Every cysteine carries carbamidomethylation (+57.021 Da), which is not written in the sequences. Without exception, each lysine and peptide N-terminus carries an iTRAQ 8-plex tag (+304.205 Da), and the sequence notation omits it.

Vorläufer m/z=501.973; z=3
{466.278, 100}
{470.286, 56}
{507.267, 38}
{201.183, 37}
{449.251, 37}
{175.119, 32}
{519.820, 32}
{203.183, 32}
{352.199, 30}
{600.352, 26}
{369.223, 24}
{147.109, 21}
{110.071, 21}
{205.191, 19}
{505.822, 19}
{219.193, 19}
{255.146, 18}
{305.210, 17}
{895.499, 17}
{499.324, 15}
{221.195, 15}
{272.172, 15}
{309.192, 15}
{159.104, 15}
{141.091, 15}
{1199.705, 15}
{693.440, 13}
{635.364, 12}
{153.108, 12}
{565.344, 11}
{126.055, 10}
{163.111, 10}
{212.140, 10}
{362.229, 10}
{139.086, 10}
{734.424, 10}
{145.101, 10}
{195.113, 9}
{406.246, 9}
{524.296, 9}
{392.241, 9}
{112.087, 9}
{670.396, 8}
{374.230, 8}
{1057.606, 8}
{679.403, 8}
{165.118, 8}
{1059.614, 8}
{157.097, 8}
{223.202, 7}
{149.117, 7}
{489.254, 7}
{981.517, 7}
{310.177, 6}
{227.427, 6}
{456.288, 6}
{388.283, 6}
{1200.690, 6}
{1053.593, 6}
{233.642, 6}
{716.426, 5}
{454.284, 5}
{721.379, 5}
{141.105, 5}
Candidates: {"SDKVPPPR": 0.99}
PTMs: only the fixed ones
Calculated monoisotopic mass: 1502.9030 Da
Explained intensity: 46%
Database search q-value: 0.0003
Organism: Capra hircus
Matched peaks: 112.087: Imm-R-NH3 | 175.119: y1 | 195.113: internal PP | 233.642: y4²⁺ | 255.146: y2-NH3 | 272.172: y2 | 305.210: tag ion | 352.199: y3-NH3 | 369.223: y3 | 392.241: b1 | 449.251: y4-NH3 | 466.278: y4 | 470.286: b3²⁺ | 489.254: b2-H2O | 499.324: y6²⁺ | 507.267: b2 | 519.820: b4²⁺ | 565.344: y5

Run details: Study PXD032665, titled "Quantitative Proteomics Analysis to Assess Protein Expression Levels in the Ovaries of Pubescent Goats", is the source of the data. Sample from Capra hircus. The sample: strain: Anhui white goat; material: ovary; itraq mix: prepubertal and pubertal ovaries. Proteins were proteolysed with trypsin. Measured on Q Exactive HF.